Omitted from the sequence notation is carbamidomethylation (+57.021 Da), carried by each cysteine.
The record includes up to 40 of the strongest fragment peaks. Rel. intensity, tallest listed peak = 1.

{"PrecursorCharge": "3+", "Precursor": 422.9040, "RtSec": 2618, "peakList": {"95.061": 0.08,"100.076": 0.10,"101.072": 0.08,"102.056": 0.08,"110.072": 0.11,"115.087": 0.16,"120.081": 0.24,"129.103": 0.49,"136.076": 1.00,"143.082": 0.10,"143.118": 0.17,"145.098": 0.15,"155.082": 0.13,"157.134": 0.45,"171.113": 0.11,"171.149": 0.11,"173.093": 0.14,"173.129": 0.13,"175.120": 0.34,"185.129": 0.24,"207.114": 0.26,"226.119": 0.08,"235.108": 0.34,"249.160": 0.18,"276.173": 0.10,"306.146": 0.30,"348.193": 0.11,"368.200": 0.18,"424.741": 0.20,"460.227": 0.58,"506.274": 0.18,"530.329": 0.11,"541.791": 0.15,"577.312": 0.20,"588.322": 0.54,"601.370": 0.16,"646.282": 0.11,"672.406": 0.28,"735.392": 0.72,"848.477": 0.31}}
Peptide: IAAYLFKGNNR
Estimated confidence: secure, 99%
Other contenders: n/a
Modified residues: none; Monoisotopic mass: 1265.6881 Da; Mass error: +1.7 ppm; Bond coverage: 8 of 10; Measured neutral mass: 1265.690 Da
Peak annotations: 115.09 internal AA-CO | 120.08 imm F | 136.08 imm Y | 143.08 internal AA | 157.13 a2 | 175.12 y1 | 185.13 b2 | 207.11 internal AY-CO | 235.11 internal AY | 276.17 internal FK | 306.15 internal AAY | 348.19 internal AYL | 368.20 y6++ | 424.74 y7++ | 460.23 y4 | 506.27 y8++ | 541.79 y9++ | 577.31 y10++ | 588.32 y5 | 735.39 y6 | 848.48 y7

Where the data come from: The study's record names Homo sapiens and Mus musculus. PSD fractionation (sucrose/Triton/deoxycholate) or antibody immunoprecipitation from cortex lysate; SDS-PAGE, gel slices trypsin-digested, peptides extracted, stage-tip desalting; nanoLC (EASY-nLC1200) on Q Exactive Plus Orbitrap. The protein sample was treated with trypsin for digestion. Tandem mass spectra were obtained by HCD.